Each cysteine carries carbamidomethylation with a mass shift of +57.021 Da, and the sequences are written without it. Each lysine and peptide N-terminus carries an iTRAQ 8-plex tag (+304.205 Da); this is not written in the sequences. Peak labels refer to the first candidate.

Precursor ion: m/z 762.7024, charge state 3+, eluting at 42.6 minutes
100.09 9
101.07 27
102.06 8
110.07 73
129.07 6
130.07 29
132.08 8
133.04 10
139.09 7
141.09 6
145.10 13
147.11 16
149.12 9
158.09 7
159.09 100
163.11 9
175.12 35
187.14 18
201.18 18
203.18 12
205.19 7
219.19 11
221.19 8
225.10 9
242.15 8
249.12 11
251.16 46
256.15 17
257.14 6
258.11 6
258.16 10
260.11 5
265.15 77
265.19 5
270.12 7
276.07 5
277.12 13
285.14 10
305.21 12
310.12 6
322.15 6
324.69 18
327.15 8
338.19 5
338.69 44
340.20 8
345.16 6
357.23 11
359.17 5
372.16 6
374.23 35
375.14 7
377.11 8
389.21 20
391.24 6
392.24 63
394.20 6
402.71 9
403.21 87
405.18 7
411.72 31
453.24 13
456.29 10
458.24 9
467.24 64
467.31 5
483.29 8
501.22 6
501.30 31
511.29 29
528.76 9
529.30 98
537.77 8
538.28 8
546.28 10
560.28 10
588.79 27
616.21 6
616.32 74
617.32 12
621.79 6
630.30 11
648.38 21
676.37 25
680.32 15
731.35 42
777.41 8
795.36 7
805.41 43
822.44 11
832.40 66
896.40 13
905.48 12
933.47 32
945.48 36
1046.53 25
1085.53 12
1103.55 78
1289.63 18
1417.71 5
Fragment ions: y1 +R (175.12); y2 +M[+15.9949] (322.15); y5 +CVV (680.32); y6 +D (795.36); y7 +T (896.40); b1 +S (392.24); b2 +H (529.30); b2++ (265.15); b3 +F (676.37); b3++ (338.69); b4 +E (805.41); b4++ (403.21); b5 +Q (933.47); b5++ (467.24); b6++ +W (560.28); b7++ +G (588.79); y1-NH3 (158.09); y2-CH4SO (258.16); y3-CH4SO (357.23); y4-CH4SO (456.29); y5-CH4SO (616.32); y6-CH4SO (731.35); y7-CH4SO (832.40); y8-CH4SO (945.48); y9-CH4SO (1046.53); y10-CH4SO (1103.55); y11-CH4SO (1289.63); b2-H2O (511.29); b2-H2O++ (256.15); b4-H2O++ (394.20); b5-H2O++ (458.24); b8-H2O++ (630.30); a2 (501.30); a3 (648.38); a5 (905.48); int(FE-CO) (249.12); int(HF-CO) (257.14); int(EQ) (258.11); int(CV) (260.11); int(DC) (276.07); int(FE) (277.12); int(HF) (285.14); int(WGT) (345.16); int(CVV) (359.17); int(QWG) (372.16); int(FEQ) (405.18); immonium Q (101.07); immonium E (102.06); immonium H (110.07); immonium C(cam) (133.04); immonium W (159.09); whole tag (305.21)
Interpretation: SHFEQWGTLTDCVVM[+15.9949]R, probability 0.99
Modifications: oxidation on M15 | Elemental formula: C92[13C]7H152N27[15N]O30S2 | Monoisotopic mass: 2285.0876 Da | Precursor error: -1.0 ppm | Intensity explained: 73% | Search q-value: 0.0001 | Observed mass: 2285.085 Da | Order taken from the database: T8-L9, C12-V14

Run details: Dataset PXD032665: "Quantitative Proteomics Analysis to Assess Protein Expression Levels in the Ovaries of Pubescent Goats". Sampled organism(s): Capra hircus. Recorded for this sample: strain: Anhui white goat; material: ovary; itraq mix: prepubertal and pubertal ovaries. The digestion used trypsin. Run on Q Exactive HF.